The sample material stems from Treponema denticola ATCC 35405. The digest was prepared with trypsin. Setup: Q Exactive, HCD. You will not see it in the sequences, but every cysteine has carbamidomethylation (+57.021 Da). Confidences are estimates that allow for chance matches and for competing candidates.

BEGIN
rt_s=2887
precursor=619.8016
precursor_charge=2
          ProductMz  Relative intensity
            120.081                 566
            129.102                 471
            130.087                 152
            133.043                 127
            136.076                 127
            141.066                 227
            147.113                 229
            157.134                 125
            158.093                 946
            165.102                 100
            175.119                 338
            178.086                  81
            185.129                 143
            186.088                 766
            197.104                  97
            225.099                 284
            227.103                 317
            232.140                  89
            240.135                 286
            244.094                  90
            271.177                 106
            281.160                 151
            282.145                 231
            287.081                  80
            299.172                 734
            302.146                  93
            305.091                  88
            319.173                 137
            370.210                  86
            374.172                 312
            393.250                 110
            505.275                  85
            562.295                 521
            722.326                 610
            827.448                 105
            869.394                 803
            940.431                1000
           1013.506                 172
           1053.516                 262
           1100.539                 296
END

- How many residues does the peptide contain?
  Length: 12 residues.

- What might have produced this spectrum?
  NALAFCGSVSGR
P(correct): 0.99
Not ruled out: none found

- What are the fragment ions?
  F immonium 120.081 | C(cam) immonium 133.043 | int AL-CO 157.134 | a2+ 158.093 | y1+ 175.119 | int AL 185.129 | b2+ 186.088 | y2+ 232.140 | a3+ 271.177 | b3-H2O+ 281.160 | b3-NH3+ 282.145 | int CGS-H2O 287.081 | b3+ 299.172 | y3-NH3+ 302.146 | int CGS 305.091 | y3+ 319.173 | b4+ 370.210 | y5+ 505.275 | y6+ 562.295 | y7+ 722.326 | y8+ 869.394 | y9+ 940.431 | y10+ 1053.516

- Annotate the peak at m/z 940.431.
  The signal at m/z 940.431 corresponds to y9+, namely the last 9 residues (AFCGSVSGR), charge 1+.